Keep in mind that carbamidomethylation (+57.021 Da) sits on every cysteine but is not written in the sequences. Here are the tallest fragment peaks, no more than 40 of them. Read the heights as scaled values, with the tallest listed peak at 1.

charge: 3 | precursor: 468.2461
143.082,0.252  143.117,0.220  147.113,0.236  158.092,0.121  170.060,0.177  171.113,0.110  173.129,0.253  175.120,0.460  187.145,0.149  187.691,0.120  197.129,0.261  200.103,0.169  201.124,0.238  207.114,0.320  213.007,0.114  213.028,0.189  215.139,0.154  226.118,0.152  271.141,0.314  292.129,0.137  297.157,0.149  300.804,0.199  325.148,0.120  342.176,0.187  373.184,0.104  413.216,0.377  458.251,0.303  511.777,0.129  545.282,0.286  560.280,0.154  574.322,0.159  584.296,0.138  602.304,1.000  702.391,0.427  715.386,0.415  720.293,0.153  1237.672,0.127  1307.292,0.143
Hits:
* AAQAAFQLGSPWR | 99%
Modifications: none
Calculated monoisotopic mass: 1401.7153 Da
Precursor error: +0.8 ppm
Bond coverage: 10 of 12
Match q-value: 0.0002
Protein match: Aldehyde dehydrogenase, mitochondrial (Aldh2, P11884)
Location: 84-96
Observed mass: 1401.716 Da
Order taken from the database: P11-W12
Peak annotations:
ion	m/z
b(2)	143.082
internal LG-CO	143.117
y(1)-NH3	158.092
internal LG	171.113
y(1)	175.120
internal AQ	200.103
b(3)	271.141
b(4)-NH3	325.148
b(4)	342.176
b(5)	413.216
y(3)	458.251
y(4)	545.282
b(6)	560.280
y(5)-H2O	584.296
y(5)	602.304
y(6)	715.386

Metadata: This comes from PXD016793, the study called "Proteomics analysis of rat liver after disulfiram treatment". Species of origin: Rattus norvegicus. Sample conditions: strain: Sprague-Dawley; material: liver; treatment: none (standard diet alone); dose: 0 mg/kg body weight; medium: standard diet; time: 12 weeks. Peptides were generated by digestion with trypsin. Setup: Q Exactive, HCD.